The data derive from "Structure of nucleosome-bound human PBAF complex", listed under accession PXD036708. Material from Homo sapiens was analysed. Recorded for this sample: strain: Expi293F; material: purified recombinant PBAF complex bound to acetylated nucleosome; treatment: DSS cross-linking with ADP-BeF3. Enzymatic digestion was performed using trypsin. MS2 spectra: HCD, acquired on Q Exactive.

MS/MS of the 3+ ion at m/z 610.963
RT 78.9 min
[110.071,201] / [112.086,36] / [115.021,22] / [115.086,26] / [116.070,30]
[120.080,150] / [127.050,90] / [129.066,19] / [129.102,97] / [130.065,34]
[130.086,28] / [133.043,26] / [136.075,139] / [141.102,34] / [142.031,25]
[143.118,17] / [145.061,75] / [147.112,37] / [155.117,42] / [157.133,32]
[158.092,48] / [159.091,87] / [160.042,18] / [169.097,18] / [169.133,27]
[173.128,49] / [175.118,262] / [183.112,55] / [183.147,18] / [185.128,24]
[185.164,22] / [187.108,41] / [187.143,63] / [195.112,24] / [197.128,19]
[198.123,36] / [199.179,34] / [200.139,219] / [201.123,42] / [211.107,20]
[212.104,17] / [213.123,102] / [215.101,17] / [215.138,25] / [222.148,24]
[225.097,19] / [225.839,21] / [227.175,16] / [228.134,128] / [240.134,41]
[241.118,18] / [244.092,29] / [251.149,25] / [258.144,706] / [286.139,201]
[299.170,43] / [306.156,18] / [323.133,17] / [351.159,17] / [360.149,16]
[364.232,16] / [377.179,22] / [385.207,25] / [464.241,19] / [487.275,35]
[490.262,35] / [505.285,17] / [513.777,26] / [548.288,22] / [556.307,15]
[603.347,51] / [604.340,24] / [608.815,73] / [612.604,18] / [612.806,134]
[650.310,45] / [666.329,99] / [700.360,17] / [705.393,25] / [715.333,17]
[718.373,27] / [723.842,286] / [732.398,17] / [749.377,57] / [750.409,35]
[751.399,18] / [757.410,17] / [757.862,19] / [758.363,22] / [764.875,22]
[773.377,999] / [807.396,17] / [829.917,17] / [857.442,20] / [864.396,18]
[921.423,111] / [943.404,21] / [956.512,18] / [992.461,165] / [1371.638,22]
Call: [+57.0215]-DIVDDNEVRDLISDR (moderate); or D[+57.0215]IVDDNEVRDLISDR (very weak)
Protein: AT-rich interactive domain-containing protein 2 (ARID2, Q68CP9)
Protein's organism: Homo sapiens
Precursor neutral mass: 1829.867 Da
Fragment ions under the best match: immonium R-NH3 = 112.086 | a1 = 145.061 | y1-NH3 = 158.092 | IS-CO internal = 173.128 | y1 = 175.118 | IS-H2O internal = 183.112 | VD-CO internal = 187.108 | LI-CO internal = 199.179 | IS internal = 201.123 | VD internal = 215.101 | LI internal = 227.175 | NE internal = 244.092 | a2 = 258.144 | b2 = 286.139 | y3-NH3 = 360.149 | y3 = 377.179 | b3 = 385.207 | y8^2 = 487.275 | y4 = 490.262 | y5 = 603.347 | y10^2 = 608.815 | y11^2 = 666.329 | y6-H2O = 700.360 | y12-NH3^2 = 715.333 | y6 = 718.373 | y12^2 = 723.842 | y13^2 = 773.377 | y14^2 = 829.917 | y7-NH3 = 857.442 | y8-NH3 = 956.512